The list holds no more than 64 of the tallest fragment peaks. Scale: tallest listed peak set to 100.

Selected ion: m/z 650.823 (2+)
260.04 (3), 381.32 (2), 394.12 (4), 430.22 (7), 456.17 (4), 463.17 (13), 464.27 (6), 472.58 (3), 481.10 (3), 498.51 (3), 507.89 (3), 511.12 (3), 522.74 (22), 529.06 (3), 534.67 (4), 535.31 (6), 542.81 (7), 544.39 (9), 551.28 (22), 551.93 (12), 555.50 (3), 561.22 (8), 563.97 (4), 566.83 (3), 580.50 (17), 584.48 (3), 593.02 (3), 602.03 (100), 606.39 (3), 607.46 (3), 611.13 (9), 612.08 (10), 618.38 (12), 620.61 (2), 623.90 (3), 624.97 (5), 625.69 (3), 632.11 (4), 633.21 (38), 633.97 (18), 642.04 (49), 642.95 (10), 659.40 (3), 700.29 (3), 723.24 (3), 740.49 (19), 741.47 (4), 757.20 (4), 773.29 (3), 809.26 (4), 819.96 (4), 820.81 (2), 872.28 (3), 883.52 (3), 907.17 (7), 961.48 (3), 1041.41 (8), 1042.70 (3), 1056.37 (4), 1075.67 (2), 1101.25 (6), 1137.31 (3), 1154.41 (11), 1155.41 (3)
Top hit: AQGHS[Phospho]PVNGLLK (prob. 99%)
Modified residues: phosphorylation on S5 | Calculated monoisotopic mass: 1299.6337 Da | Explained intensity: 54% | Bonds covered: 8 of 11 | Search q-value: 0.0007 | Species: Mus musculus | Residues whose order the peaks leave open: A1-Q2, P6-V7, G9-L10
Fragment matches: 260.04: y2, 394.12: b4, 430.22: y4, 463.17: b5-H3PO4, 522.74: y9^2+, 544.39: y5, 551.28: y10^2+, 561.22: b5, 602.03: precursor-H3PO4^2+, 642.04: precursor-H2O^2+, 659.40: b7-H3PO4, 740.49: y7, 741.47: y7 iso1, 757.20: b7, 773.29: b8-H3PO4, 809.26: y8-H3PO4, 1041.41: b10, 1056.37: b11-H3PO4, 1154.41: b11, 1155.41: b11 iso1

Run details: The origin of the sample is Mus musculus. The sample: run type: fraction series; material: testis; extract: phosphopeptides, SCX-IMAC enrichment; fraction: 9. The sample was digested using trypsin. MS instrument: LTQ Orbitrap | fragmentation: CID. Fragment masses are of low resolution, good to about 0.5 m/z.